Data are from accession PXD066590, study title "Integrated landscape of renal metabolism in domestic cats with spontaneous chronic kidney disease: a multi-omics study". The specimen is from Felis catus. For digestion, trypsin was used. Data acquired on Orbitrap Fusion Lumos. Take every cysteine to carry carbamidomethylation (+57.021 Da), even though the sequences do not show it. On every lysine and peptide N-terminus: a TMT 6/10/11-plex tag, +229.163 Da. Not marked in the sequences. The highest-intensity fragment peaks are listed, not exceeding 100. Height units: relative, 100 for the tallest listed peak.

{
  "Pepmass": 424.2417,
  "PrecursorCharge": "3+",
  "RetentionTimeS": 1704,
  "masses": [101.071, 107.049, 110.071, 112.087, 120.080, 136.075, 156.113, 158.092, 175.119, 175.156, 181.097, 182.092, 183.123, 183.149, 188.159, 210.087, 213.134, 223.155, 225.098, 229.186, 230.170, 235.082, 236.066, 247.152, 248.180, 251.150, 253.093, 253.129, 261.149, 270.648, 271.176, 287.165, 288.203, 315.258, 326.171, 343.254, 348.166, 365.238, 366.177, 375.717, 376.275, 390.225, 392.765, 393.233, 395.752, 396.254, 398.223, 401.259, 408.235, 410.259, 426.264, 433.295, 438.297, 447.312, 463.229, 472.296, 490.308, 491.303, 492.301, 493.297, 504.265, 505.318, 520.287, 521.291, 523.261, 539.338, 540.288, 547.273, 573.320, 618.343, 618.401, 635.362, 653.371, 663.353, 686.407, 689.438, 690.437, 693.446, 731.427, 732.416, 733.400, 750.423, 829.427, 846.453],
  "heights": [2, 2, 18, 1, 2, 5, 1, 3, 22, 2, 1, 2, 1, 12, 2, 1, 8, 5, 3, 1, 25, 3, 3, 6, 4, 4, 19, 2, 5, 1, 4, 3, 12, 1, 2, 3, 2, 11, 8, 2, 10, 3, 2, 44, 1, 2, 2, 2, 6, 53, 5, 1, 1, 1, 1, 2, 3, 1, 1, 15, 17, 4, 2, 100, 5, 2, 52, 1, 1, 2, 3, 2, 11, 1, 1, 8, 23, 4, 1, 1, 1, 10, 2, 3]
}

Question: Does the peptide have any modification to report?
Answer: No, there is none to report.

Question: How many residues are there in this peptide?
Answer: A total of 8 residues.

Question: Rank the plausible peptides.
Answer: YQPIDHIR, confident, 99%

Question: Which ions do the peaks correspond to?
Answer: [(521.291, "b2"), (540.288, "y4"), (393.233, "b1"), (230.170, "intact tag"), (175.119, "y1"), (253.093, "int. DH"), (110.071, "immonium H"), (504.265, "b2-NH3"), (493.297, "a2"), (288.203, "y2"), (653.371, "y5"), (365.238, "a1"), (750.423, "y6"), (213.134, "y3^2"), (366.177, "int. IDH"), (408.235, "y3-NH3"), (523.261, "y4-NH3"), (223.155, "int. HI-CO"), (136.075, "immonium Y"), (251.150, "int. HI"), (271.176, "y2-NH3"), (846.453, "b5"), (225.098, "int. DH-CO"), (158.092, "y1-NH3"), (101.071, "immonium Q"), (375.717, "y6^2"), (326.171, "int. PID"), (635.362, "y5-H2O"), (829.427, "b5-NH3"), (618.343, "b3"), (732.416, "y6-H2O"), (463.229, "int. PIDH"), (270.648, "y4^2"), (733.400, "y6-NH3"), (731.427, "b4"), (112.087, "immonium R-NH3")]

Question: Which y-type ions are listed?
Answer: y1, y2, y3, y4, y5 and y6.

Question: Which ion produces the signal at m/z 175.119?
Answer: m/z 175.119 = y1; the last residue (R), charge 1+.

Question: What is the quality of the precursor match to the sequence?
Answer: Calculated m/z: 424.2417; error: 0.0 ppm.